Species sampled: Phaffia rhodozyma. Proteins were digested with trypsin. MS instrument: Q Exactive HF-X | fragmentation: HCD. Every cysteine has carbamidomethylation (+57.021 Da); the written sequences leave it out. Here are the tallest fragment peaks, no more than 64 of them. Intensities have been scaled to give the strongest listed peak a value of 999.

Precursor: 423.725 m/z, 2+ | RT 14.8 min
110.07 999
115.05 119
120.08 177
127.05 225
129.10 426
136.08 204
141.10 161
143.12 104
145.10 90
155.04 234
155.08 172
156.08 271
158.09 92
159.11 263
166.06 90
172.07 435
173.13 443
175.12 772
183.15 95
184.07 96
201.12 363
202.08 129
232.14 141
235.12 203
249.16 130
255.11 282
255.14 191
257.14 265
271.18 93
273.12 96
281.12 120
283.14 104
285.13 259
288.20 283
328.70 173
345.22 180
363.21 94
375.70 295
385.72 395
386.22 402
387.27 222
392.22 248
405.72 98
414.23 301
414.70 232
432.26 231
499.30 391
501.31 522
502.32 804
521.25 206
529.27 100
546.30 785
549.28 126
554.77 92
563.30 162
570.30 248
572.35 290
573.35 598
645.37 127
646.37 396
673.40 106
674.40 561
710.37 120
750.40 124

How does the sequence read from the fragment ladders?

Precursor record: m/z 423.725 | charge 2+ | neutral mass 845.435 Da.

From a start of water plus a proton (19.018), the y ions read from the C-terminal end:
y1 175.12: +156.10 = R
y2 232.14: +57.02 = G
y3 345.22: +113.08 = L/I
y4 432.26: +87.04 = S
y5 546.30: +114.04 = N
y6 645.37: +99.07 = V
From the end of the y ladder to the whole peptide (MH+): 201.07 = possibly N + S (order not shown)

b ions in order from the N-terminus, measured from a proton (1.007):
b? 115.05: +114.04 = tentatively N, or G + G
b? 202.08: +87.03 = S

Partial sequence: [gap 114.04]SVNSLGR. Mass does not tell L from I, so L stands for either.

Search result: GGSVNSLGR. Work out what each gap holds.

GG weighs 114.043, for the gap of 114.04.
The whole peptide comes to 845.436 Da, against 845.435 measured.

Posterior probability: 99%
Explained peaks:
y(1)+	175.12
y(2)+	232.14
y(3)+	345.22
y(4)+	432.26
y(5)+	546.30
y(6)+	645.37
b(2)+	115.05
b(3)+	202.08
y(1)-NH3+	158.09
y(5)-NH3+	529.27
b(3)-H2O+	184.07
b(4)-H2O+	283.14